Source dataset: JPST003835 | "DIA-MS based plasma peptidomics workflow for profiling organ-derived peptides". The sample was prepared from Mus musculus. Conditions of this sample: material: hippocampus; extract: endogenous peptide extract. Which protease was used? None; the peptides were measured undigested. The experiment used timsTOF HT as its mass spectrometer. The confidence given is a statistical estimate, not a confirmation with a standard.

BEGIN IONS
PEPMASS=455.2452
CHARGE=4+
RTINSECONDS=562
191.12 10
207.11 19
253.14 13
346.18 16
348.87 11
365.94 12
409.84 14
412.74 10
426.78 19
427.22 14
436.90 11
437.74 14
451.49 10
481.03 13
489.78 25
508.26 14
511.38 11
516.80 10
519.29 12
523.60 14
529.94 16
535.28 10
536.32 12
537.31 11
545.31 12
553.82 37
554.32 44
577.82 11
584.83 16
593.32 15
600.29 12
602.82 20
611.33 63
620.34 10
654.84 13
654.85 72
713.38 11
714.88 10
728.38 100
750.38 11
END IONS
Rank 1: KSFFSDKRTTTTRVGS (strong, 90%)
Calculated monoisotopic mass: 1816.9432 Da
Precursor mass error: +4.7 ppm
Bonds covered: 7 of 15
Protein match: Transmembrane emp24 domain-containing protein 7 (Tmed7, D3YZZ5)
Species: Mus musculus
Precursor neutral mass: 1816.952 Da
Annotation: 519.29: y5, 620.34: y6, 489.78: y9²⁺, 553.82: y10²⁺, 611.33: y11²⁺, 654.85: y12²⁺, 436.90: y12³⁺, 728.38: y13²⁺, 545.31: y10-NH3²⁺, 602.82: y11-NH3²⁺, 346.18: b3-NH3